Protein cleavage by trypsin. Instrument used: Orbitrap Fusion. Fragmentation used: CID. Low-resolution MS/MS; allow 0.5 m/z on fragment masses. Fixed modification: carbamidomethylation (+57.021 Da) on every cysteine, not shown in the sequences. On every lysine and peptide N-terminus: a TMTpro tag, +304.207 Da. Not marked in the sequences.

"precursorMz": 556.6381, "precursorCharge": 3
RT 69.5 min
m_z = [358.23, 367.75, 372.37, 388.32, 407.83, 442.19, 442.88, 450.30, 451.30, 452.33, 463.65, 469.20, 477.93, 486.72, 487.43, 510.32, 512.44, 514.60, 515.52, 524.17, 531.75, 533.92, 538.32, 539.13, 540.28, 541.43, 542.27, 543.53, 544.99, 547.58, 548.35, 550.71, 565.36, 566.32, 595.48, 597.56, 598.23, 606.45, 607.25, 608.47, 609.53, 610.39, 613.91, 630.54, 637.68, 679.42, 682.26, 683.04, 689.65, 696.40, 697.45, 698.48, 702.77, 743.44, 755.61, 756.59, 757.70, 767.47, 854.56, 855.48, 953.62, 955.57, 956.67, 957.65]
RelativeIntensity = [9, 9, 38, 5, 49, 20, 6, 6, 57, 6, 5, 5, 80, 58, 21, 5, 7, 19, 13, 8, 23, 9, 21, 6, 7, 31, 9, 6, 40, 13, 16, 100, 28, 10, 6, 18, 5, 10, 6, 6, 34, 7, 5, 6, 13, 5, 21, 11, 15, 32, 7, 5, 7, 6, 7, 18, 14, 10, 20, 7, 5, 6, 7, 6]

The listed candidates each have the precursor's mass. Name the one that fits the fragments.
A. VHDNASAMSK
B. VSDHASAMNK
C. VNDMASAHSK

Answer: B

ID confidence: 0.99
Identified fragments: 372.37: b4²⁺; 407.83: b5²⁺; 442.19: b6-H2O²⁺; 451.30: y1; 452.33: y1 isotope; 477.93: b7-H2O²⁺; 486.72: b7²⁺; 531.75: y7²⁺; 548.35: y2-NH3; 550.71: prec-H2O³⁺; 565.36: y2; 566.32: y2 isotope; 606.45: b3; 609.53: b9²⁺; 679.42: y3-NH3; 696.40: y3; 697.45: y3 isotope; 743.44: b4; 767.47: y4; 854.56: y5; 855.48: y5 isotope